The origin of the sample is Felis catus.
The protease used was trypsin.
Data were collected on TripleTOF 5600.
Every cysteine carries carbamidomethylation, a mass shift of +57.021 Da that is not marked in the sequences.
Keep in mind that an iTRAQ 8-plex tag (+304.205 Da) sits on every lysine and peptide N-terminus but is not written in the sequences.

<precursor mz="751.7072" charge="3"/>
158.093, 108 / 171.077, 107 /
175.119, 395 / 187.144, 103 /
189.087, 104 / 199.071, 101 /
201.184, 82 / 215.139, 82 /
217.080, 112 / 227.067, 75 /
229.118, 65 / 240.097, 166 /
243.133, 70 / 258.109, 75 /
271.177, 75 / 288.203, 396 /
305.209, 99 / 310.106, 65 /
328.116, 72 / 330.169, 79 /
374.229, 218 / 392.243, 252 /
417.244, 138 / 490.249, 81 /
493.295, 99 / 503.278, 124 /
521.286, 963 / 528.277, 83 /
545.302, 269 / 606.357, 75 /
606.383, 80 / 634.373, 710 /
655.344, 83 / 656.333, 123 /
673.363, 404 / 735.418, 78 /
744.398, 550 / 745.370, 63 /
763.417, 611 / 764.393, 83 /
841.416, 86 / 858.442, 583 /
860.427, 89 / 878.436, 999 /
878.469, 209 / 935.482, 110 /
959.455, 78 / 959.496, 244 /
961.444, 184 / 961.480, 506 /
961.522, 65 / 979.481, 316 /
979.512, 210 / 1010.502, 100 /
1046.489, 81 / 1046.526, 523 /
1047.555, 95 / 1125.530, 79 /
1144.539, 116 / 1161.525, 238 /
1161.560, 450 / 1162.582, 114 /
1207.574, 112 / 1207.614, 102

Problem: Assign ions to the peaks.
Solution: 175.119 [y1], 288.203 [y2], 417.244 [y3], 545.302 [y4], 673.363 [y5], 744.398 [y6], 858.442 [y7], 959.496 [y8], 1046.526 [y9], 1161.560 [y10], 392.243 [b1], 521.286 [b2], 634.373 [b3], 763.417 [b4], 878.436 [b5], 979.481 [b6], 1207.614 [b8], 158.093 [y1-NH3], 271.177 [y2-NH3], 528.277 [y4-NH3], 655.344 [y5-H2O], 656.333 [y5-NH3], 841.416 [y7-NH3], 1144.539 [y10-NH3], 503.278 [b2-H2O], 860.427 [b5-H2O], 961.480 [b6-H2O], 493.295 [a2], 606.383 [a3], 735.418 [a4], 171.077 [internal ST-H2O], 187.144 [internal TL-CO], 189.087 [internal ST], 199.071 [internal DT-H2O], 215.139 [internal TL], 217.080 [internal DT], 229.118 [internal LD], 240.097 [internal QE-H2O], 243.133 [internal EL], 258.109 [internal QE], 330.169 [internal DTL]

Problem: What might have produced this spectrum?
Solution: SELEDTLDSTNAQQELR
Probability: 99%

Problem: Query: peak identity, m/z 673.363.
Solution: The signal at m/z 673.363 corresponds to y5, namely the last 5 residues (QQELR), charge 1+.

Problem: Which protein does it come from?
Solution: Myosin heavy chain 14 (MYH14, A0ABI8A7B1), residues 1121 to 1137.